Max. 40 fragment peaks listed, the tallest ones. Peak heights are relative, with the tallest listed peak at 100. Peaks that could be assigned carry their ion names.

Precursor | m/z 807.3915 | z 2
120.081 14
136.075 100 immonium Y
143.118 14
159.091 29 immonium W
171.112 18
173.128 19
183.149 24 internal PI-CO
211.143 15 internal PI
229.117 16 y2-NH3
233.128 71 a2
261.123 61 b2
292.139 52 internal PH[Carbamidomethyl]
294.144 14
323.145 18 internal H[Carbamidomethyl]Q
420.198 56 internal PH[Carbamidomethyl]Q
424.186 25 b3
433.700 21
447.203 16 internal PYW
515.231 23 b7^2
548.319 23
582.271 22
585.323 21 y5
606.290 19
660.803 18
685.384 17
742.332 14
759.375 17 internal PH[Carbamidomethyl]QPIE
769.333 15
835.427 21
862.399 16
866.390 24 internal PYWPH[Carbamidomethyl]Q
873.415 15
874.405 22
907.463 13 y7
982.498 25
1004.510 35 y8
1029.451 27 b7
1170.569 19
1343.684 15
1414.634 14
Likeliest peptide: YPYWPH[Carbamidomethyl]QPIENL
Certainty: 40%
Alternative assignments: nothing close

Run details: The origin of the sample is Mus musculus. Sample conditions: genotype: wild type. Digested with trypsin. Instrument and fragmentation method: Q Exactive Plus, HCD.